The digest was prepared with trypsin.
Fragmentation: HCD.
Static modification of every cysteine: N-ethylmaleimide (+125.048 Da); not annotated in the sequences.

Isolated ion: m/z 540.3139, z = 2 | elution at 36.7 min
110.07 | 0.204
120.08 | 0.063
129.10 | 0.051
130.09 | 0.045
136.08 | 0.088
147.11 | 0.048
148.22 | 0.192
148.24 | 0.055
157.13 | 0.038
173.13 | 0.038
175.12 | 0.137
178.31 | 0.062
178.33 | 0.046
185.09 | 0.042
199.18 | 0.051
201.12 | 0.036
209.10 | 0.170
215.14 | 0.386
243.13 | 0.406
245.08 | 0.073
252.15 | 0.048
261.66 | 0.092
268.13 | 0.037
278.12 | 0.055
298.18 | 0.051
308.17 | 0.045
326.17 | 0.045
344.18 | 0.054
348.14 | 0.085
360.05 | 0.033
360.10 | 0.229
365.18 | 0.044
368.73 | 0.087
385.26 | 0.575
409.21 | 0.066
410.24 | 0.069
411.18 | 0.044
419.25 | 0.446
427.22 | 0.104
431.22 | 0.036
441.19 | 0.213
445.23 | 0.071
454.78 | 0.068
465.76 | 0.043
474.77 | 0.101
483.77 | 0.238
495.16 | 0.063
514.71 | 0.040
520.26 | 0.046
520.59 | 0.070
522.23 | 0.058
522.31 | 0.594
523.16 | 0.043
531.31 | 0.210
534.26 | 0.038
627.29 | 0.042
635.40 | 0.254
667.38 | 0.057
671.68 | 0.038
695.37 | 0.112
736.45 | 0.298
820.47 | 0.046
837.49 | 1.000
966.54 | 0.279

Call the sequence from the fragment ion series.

Given a precursor m/z of 540.3139 and a charge of 2+, the neutral mass equals 1078.613 Da.

y series, C-terminal residue first, counted from water plus a proton (19.018):
y1 175.12: +156.10 = R
y3 385.26: +210.14 = a gap that may be L/I + P (this step gives no order)
y4 522.31: +137.05 = H
y5 635.40: +113.09 = L/I
y6 736.45: +101.05 = T
y7 837.49: +101.04 = T
y8 966.54: +129.05 = E
MH+ - last y ion: 113.08 = L/I

The b ions, taken from the N-terminus, build up from a proton (1.007):
b2 243.13: +242.12 = a gap that may be E + L/I, or K + N (this step gives no order)
b3 344.18: +101.05 = T
b4 445.23: +101.05 = T
b6 695.37: +250.14 = a gap that may be H + L/I (this step gives no order)
From the last b ion to the whole peptide (MH+, less water): 366.24 = an open gap

Result: LETTLH[gap 210.14]R, incomplete where a mass is shown. Read L as L or I.

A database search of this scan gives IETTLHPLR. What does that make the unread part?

210.14 = PL (calculated 210.137)
Calculated mass 1078.613 Da; observed 1078.613 Da.

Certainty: 99%
Ions assigned: y1 at 175.12 | y3 at 385.26 | y4 at 522.31 | y4²⁺ at 261.66 | y5 at 635.40 | y6 at 736.45 | y6²⁺ at 368.73 | y7 at 837.49 | y7²⁺ at 419.25 | y8 at 966.54 | y8²⁺ at 483.77 | b2 at 243.13 | b3 at 344.18 | b4 at 445.23 | b6 at 695.37 | y7-NH3 at 820.47 | y7-H2O²⁺ at 410.24 | y8-H2O²⁺ at 474.77 | b3-H2O at 326.17 | b4-H2O at 427.22 | a2 at 215.14 | a6 at 667.38 | prec-H2O²⁺ at 531.31 | imm. H at 110.07